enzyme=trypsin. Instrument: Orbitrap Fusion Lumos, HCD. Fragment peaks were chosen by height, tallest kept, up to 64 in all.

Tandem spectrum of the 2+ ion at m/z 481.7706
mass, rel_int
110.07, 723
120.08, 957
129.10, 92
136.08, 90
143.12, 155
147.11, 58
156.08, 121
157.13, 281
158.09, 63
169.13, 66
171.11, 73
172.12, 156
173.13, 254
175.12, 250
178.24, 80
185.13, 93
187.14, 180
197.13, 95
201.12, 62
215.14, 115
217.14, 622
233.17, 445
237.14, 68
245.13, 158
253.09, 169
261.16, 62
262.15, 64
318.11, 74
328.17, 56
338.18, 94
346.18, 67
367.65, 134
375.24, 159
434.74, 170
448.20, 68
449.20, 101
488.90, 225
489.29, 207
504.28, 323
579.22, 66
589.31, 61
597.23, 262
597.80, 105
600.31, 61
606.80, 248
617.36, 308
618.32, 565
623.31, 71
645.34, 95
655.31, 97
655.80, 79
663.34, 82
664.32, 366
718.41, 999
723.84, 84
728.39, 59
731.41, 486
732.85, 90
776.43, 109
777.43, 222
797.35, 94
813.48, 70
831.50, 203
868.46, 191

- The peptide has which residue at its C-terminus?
  Arginine, i.e. R.

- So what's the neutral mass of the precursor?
  Subtract 1.00728 from the m/z and multiply the result by 2: 961.527 Da.

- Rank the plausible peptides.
  1. MLTIEVTR, probability 0.99

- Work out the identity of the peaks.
  718.41 y6, 217.14 a2, 504.28 y4, 617.36 y5, 175.12 y1, 831.50 y7, 375.24 y3, 245.13 b2, 813.48 y7-H2O, 346.18 b3, 158.09 y1-NH3, 328.17 b3-H2O